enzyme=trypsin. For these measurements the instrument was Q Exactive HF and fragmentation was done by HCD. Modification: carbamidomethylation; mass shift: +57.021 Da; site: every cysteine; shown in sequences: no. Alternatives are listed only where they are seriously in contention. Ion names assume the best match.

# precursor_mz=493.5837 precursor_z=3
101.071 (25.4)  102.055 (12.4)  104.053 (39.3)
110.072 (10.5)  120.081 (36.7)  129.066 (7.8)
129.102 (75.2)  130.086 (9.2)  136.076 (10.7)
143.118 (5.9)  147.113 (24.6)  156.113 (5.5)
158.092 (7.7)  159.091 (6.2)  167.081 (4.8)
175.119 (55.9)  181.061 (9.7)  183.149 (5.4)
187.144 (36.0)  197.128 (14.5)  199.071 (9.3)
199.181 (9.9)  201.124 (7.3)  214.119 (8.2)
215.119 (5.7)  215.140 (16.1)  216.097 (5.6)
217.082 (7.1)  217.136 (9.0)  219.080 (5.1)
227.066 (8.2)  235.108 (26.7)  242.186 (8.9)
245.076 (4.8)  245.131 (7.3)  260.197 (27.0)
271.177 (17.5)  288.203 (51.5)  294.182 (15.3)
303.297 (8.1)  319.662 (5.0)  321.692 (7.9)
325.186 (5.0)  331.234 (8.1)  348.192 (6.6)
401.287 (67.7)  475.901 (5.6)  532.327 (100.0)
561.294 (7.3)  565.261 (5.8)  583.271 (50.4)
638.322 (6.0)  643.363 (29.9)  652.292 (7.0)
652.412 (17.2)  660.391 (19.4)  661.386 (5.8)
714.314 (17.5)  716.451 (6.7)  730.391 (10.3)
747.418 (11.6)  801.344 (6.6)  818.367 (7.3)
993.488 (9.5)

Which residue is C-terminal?
R, that is, arginine.

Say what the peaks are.
175.12 (y1), 288.20 (y2), 401.29 (y3), 532.33 (y4), 660.39 (y5), 747.42 (y6), 993.49 (y8), 561.29 (y9 2+), 245.08 (b2), 158.09 (y1-NH3), 271.18 (y2-NH3), 643.36 (y5-NH3), 730.39 (y6-NH3), 227.07 (b2-H2O), 583.27 (b5-H2O), 714.31 (b6-H2O), 801.34 (b7-H2O), 102.06 (a1), 217.08 (a2), 216.10 (internal SQ), 217.14 (internal MI-CO), 219.08 (internal MS), 242.19 (internal LK), 245.13 (internal MI), 101.07 (immonium Q), 104.05 (immonium M)

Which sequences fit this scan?
#1 EDLKDMSQMILR (confident, 99%)